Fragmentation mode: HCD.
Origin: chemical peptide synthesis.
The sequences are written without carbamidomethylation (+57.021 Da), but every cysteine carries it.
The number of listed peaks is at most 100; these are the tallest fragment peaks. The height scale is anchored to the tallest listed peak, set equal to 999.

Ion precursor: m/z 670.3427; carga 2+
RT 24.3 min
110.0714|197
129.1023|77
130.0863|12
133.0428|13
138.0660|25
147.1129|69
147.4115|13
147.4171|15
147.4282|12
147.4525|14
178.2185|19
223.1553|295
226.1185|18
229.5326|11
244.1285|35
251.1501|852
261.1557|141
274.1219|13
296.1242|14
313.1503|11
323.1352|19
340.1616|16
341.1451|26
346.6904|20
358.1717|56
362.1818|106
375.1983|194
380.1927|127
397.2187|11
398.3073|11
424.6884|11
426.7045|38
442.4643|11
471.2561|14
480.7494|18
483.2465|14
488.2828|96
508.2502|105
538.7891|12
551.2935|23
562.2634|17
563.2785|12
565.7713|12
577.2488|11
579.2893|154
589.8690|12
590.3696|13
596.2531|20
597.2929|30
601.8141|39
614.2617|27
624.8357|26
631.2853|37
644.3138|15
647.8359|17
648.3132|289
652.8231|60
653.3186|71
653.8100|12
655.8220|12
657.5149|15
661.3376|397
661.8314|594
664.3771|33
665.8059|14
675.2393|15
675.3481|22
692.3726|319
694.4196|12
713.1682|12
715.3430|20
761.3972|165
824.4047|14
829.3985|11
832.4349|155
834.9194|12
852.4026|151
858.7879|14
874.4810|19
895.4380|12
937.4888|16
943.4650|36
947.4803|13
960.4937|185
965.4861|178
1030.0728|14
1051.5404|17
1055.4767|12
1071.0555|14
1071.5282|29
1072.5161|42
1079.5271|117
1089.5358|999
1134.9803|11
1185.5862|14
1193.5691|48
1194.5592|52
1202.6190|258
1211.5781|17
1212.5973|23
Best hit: HLEQAICINNK (confidence 0.99)
Mods: only the fixed ones; Molecular formula: C56H94N18O18S; Order not fixed by the main ion series: none
Ion assignments: 110.0714 -> Imm-H | 129.1023 -> y1-H2O | 130.0863 -> y1-NH3 | 133.0428 -> Imm-C(cam) | 147.1129 -> y1 | 223.1553 -> a2 | 244.1285 -> y2-NH3 | 251.1501 -> b2 | 261.1557 -> y2 | 274.1219 -> int IC | 346.6904 -> b6++ | 358.1717 -> y3-NH3 | 362.1818 -> b3-H2O | 375.1983 -> y3 | 380.1927 -> b3 | 426.7045 -> b7++ | 471.2561 -> y4-NH3 | 480.7494 -> y8++ | 483.2465 -> b8++ | 488.2828 -> y4 | 508.2502 -> b4 | 551.2935 -> a5 | 562.2634 -> b5-NH3 | 579.2893 -> b5 | 597.2929 -> b10++ | 601.8141 -> y10++ | 631.2853 -> y5-NH3 | 648.3132 -> y5 | 661.3376 -> parent-H2O++ | 661.8314 -> parent-NH3++ | 664.3771 -> a6 | 675.3481 -> b6-NH3 | 692.3726 -> b6 | 761.3972 -> y6 | 824.4047 -> a7 | 832.4349 -> y7 | 852.4026 -> b7 | 937.4888 -> a8 | 943.4650 -> y8-NH3 | 947.4803 -> b8-H2O | 960.4937 -> y8 | 965.4861 -> b8 | 1051.5404 -> a9 | 1071.5282 -> y9-H2O | 1072.5161 -> y9-NH3 | 1079.5271 -> b9 | 1089.5358 -> y9 | 1185.5862 -> y10-NH3 | 1193.5691 -> b10 | 1202.6190 -> y10